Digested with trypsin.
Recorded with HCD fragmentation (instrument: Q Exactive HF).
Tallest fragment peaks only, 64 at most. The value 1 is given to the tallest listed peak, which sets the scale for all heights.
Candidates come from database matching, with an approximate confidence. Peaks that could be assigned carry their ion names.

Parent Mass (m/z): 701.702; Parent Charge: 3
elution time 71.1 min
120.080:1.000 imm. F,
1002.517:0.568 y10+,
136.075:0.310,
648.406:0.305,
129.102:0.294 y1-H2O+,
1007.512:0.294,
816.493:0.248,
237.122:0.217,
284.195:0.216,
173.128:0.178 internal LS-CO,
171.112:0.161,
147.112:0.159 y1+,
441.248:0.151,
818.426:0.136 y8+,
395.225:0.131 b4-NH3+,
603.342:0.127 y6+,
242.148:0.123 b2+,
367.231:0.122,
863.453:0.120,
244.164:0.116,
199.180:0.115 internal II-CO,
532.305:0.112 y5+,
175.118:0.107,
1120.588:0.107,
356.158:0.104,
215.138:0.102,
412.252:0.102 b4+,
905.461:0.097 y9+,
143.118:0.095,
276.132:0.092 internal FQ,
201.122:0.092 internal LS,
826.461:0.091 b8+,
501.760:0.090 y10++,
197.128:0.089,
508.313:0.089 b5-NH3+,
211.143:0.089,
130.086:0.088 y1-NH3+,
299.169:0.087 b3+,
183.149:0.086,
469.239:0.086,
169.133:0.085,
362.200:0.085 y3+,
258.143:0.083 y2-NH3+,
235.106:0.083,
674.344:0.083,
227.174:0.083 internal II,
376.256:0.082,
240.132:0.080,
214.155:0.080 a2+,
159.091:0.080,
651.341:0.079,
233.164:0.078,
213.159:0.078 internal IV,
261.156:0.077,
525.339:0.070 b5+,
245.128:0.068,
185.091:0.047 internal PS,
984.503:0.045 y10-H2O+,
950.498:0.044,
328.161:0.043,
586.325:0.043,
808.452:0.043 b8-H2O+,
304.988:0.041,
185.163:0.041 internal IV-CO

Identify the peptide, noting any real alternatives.
* QLGIIVSDFQPSSQAGLSQK 0.99
Looks chimeric with: VALIGSPVDLTYR (2+, m/z 702.39): 171.112 -> b2+, 175.118 -> y1+, 284.195 -> b3+, 863.453 -> y7+, 1007.512 -> y9+, 1120.588 -> y10+